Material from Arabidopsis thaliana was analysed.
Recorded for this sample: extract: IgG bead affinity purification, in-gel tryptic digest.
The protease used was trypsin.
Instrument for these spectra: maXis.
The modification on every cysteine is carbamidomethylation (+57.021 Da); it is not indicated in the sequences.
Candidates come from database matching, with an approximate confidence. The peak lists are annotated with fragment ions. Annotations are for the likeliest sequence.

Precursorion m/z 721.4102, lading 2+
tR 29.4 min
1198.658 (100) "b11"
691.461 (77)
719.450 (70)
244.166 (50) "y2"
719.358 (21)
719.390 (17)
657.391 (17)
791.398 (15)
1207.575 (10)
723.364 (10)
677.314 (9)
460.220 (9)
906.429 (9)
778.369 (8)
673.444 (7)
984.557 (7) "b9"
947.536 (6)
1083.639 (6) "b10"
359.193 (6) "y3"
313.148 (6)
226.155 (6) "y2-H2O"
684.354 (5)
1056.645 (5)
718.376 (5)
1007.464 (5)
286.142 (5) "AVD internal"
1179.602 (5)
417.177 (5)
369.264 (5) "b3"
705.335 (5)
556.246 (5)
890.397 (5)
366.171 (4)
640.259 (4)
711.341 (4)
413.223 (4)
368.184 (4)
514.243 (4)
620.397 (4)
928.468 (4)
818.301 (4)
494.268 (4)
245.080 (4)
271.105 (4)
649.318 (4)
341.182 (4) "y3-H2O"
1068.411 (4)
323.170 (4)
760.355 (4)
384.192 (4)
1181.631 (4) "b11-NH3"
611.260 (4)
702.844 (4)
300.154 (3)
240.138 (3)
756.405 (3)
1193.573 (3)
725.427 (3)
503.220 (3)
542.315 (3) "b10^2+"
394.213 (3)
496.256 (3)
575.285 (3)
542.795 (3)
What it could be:
* RIVPGQYVAVDPK - very likely, 85%
Modified residues: none | Matched intensity: 31% | Bond coverage: 4 of 12 | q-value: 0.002 | Precursor neutral mass: 1440.806 Da | Stretches of unproven order: R1-V3, P4-A9, P12-K13